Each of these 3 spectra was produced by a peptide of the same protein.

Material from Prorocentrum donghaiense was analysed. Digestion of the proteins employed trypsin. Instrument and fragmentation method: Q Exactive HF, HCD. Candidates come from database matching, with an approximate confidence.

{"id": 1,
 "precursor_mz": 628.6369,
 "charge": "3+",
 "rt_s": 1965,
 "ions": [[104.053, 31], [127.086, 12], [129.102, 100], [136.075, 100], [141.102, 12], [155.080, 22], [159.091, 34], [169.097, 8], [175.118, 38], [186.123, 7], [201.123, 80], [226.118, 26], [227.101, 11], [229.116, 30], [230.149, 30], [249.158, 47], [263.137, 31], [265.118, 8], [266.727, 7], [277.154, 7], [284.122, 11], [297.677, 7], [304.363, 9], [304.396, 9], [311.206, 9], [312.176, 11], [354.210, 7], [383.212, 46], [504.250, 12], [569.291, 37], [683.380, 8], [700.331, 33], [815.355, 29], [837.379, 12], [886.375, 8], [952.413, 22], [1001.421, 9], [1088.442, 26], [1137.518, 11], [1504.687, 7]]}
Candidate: DLTKPAGLSDADMWAHR
Estimated confidence: 0.90
Lower-ranked matches: none in contention
Fragment matches: 104.05 (Imm-M), 141.10 (PA-CO internal), 159.09 (Imm-W), 169.10 (PA internal), 175.12 (y1), 201.12 (a2), 226.12 (PAG internal), 229.12 (b2), 230.15 (TK internal), 312.18 (y2), 354.21 (KPAG internal), 383.21 (y3), 569.29 (y4), 700.33 (y5), 815.36 (y6), 1001.42 (y8), 1088.44 (y9)

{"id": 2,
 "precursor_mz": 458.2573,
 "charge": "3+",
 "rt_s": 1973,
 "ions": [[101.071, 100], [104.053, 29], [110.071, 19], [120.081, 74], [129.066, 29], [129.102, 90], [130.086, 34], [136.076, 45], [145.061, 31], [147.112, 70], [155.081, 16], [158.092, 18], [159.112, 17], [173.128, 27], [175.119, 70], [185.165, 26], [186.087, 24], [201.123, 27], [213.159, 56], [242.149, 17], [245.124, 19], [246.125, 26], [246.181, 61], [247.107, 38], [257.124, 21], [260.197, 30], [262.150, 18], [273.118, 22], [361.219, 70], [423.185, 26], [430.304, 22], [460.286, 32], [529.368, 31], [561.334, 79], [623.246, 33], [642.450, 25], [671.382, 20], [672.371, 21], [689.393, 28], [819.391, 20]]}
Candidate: AGQQSVLQTVVSR
Estimated confidence: 0.99
Lower-ranked matches: none in contention
Fragment matches: 101.07 (a2), 129.07 (b2), 158.09 (y1-NH3), 175.12 (y1), 245.12 (y2-NH3), 257.12 (b3), 262.15 (y2), 361.22 (y3), 460.29 (y4), 561.33 (y5), 671.38 (y6-H2O), 672.37 (y6-NH3), 689.39 (y6)

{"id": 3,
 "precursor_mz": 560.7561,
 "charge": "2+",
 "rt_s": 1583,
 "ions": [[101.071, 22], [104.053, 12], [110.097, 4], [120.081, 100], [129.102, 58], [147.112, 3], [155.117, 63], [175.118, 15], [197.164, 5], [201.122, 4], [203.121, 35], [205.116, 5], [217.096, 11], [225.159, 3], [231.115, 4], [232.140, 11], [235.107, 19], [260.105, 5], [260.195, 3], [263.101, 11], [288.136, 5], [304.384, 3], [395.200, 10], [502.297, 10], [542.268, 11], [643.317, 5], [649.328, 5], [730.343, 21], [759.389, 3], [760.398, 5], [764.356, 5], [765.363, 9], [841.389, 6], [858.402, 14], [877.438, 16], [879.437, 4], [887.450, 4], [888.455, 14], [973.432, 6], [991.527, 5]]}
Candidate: FDQSTFYGR
Estimated confidence: 0.99
Lower-ranked matches: none in contention
Fragment matches: 101.07 (Imm-Q), 120.08 (Imm-F), 175.12 (y1), 232.14 (y2), 235.11 (a2), 263.10 (b2), 395.20 (y3), 542.27 (y4), 643.32 (y5), 730.34 (y6), 841.39 (y7-NH3), 858.40 (y7), 973.43 (y8)

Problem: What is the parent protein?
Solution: Sidoreflexin (PCOR1329_LOCUS58042, A0ABN9VII3, Prorocentrum cordatum).

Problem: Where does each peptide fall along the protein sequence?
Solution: FDQSTFYGR (88-96), DLTKPAGLSDADMWAHR (129-145), AGQQSVLQTVVSR (295-307).

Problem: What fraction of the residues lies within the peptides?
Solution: The covered part amounts to 39 of 394 residues (10%).